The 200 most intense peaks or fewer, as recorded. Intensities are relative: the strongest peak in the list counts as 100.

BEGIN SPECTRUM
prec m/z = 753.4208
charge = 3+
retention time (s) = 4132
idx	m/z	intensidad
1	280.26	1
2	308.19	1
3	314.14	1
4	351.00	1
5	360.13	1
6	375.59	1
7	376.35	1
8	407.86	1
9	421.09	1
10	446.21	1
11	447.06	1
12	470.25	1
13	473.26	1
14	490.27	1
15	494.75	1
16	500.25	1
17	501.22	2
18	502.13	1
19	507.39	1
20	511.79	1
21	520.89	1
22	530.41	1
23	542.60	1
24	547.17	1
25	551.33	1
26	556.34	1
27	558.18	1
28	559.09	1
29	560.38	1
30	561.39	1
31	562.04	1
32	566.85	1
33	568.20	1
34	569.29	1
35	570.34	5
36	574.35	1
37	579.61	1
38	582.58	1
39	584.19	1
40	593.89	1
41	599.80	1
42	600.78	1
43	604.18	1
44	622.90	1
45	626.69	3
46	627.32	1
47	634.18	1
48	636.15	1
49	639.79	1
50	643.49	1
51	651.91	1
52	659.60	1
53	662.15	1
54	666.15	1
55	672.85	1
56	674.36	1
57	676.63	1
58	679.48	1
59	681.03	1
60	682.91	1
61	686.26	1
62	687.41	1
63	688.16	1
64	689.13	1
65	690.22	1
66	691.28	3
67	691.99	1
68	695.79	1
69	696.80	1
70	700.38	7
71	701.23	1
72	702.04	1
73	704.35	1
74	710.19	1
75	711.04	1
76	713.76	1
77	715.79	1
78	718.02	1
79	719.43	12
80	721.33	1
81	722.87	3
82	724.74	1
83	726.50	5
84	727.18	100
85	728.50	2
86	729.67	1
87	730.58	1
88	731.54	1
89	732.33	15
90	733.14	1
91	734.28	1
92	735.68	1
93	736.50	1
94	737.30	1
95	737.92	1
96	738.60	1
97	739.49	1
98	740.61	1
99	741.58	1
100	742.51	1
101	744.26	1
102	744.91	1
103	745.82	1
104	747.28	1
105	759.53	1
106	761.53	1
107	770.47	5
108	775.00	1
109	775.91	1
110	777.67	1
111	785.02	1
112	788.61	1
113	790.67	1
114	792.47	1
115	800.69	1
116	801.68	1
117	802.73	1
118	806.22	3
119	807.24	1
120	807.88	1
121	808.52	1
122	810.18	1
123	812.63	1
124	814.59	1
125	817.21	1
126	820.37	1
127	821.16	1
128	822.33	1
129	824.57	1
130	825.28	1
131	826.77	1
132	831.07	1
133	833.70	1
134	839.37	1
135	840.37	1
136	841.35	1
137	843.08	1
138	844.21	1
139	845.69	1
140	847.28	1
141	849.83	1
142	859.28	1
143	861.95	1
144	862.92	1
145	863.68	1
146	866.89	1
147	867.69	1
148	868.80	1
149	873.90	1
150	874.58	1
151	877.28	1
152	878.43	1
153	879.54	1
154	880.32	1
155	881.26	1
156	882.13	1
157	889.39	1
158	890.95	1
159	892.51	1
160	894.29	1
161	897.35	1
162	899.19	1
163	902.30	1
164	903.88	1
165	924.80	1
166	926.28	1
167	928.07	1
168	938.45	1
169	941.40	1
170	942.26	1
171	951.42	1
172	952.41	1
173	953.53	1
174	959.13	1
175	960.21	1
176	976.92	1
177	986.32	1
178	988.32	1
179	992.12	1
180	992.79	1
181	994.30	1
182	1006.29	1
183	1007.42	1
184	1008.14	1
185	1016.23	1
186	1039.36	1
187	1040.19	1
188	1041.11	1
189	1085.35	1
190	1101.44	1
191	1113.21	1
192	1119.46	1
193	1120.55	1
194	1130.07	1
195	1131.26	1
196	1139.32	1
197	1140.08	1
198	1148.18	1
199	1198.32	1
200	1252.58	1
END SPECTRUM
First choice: [TMT6plex]-ATVPLQSNVIEASPDMK[TMT6plex], 90%
Modified residues: a TMT 6/10/11-plex tag on the N-terminus and a TMT 6/10/11-plex tag on K17; Elemental formula: C93[13C]8H170N22[15N]2O31S; Calculated monoisotopic mass: 2257.2394 Da; Share of listed intensity explained: 56%; Bonds covered: 5 of 16; Protein match: DnaJ heat shock protein family (Hsp40) member C13 (Dnajc13, D4AFX7); Residues: 958-974; Taxon: Mus musculus; Order taken from the database: A1-V3, P4-I10, P14-K17
Ion assignments: 501.22 (b3), 502.13 (b3 iso1), 626.69 (b10++), 691.28 (b11++), 719.43 (y4), 727.18 (b12++), 770.47 (b13++), 806.22 (y5), 807.24 (y5 iso1)

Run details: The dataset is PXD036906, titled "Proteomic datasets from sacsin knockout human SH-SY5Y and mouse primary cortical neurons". Derived from Mus musculus. The enzyme used for digestion was trypsin. The fragmentation method was CID. Fragments were measured at unit resolution, so match them within 0.5 m/z.